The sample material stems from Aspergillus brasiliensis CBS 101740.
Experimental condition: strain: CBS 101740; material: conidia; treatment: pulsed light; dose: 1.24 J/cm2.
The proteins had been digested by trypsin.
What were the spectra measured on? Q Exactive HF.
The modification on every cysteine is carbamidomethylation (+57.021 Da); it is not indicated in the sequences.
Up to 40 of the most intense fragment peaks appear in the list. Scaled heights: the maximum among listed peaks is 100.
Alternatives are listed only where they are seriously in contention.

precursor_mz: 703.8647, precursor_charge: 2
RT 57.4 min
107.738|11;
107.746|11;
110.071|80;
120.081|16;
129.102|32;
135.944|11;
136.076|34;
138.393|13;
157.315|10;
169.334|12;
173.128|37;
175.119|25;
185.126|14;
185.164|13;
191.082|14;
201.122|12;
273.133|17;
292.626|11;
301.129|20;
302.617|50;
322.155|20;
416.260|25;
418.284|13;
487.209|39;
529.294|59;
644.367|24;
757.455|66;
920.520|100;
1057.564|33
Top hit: YWHYLLDQIR [99%]
Modified residues: none
Chemical formula: C68H95N17O16
Precursor error: +0.4 ppm
Explained intensity: 66%
Bonds covered: 6 of 9
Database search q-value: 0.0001
From protein: Alcohol dehydrogenase-like N-terminal domain-containing protein (ASPBRDRAFT_45633, A0A1L9UCB3)
Residues: 382-391
Protein's organism: Aspergillus brasiliensis
Neutral mass: 1405.715 Da
Matched peaks: 110.071 immonium H, 136.076 immonium Y, 175.119 y1, 273.133 int HY-CO, 301.129 int HY, 322.155 a2, 416.260 y3, 487.209 b3, 529.294 y8++, 644.367 y5, 757.455 y6, 920.520 y7, 1057.564 y8